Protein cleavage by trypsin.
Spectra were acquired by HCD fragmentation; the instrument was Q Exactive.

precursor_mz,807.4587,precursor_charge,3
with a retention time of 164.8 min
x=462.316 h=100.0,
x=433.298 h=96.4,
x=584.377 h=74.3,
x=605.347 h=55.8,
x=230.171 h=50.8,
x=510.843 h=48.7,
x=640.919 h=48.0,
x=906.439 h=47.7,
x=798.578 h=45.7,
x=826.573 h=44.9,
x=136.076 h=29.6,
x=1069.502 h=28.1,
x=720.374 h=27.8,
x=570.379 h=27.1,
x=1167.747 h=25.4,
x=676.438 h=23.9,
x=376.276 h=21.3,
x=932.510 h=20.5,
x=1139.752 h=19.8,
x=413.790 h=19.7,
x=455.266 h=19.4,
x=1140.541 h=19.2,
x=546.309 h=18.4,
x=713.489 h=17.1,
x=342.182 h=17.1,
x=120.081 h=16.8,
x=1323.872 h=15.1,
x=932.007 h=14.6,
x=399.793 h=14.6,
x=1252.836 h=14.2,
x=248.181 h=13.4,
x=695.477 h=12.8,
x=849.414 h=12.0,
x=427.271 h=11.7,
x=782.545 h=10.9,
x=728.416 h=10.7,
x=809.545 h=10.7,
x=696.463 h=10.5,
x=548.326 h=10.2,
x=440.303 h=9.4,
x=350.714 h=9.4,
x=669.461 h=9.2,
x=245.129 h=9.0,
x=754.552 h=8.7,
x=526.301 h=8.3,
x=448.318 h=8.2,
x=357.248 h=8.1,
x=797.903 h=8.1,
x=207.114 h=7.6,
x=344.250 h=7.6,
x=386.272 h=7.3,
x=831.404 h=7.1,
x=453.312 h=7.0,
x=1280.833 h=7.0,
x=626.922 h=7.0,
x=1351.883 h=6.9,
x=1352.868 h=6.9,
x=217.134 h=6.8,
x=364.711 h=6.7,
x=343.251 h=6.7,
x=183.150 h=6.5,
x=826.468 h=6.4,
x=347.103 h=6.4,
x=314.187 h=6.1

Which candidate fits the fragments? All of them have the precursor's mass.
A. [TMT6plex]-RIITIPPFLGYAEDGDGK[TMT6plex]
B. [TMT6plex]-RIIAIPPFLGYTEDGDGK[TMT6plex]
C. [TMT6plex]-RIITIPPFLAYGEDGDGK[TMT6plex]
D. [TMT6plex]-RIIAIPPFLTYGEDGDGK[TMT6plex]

Candidate C: [TMT6plex]-RIITIPPFLAYGEDGDGK[TMT6plex]. b and y ions that find a matching peak: 19 for A, 7 for B, 22 for C and 11 for D.

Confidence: secure
Fragment annotation: 120.081 [imm(F)]; 136.076 [imm(Y)]; 217.134 [PF-CO internal]; 230.171 [tag ion]; 245.129 [PF internal]; 342.182 [PPF internal]; 357.248 [b(4)^2]; 376.276 [y(1)]; 386.272 [b(1)]; 413.790 [b(5)^2]; 433.298 [y(2)]; 453.312 [b(6)-H2O^2]; 455.266 [IPPF internal]; 462.316 [b(6)^2]; 510.843 [b(7)^2]; 526.301 [PPFLA internal]; 548.326 [y(3)]; 584.377 [b(8)^2]; 605.347 [y(4)]; 640.919 [b(9)^2]; 676.438 [b(10)^2]; 695.477 [b(4)-H2O]; 696.463 [b(4)-NH3]; 713.489 [b(4)]; 720.374 [y(5)]; 797.903 [y(13)^2]; 798.578 [a(5)]; 809.545 [b(5)-NH3]; 826.573 [b(5)]; 831.404 [y(6)-H2O]; 849.414 [y(6)]; 906.439 [y(7)]; 1069.502 [y(8)]; 1139.752 [a(8)]; 1140.541 [y(9)]; 1167.747 [b(8)]; 1252.836 [a(9)]; 1280.833 [b(9)]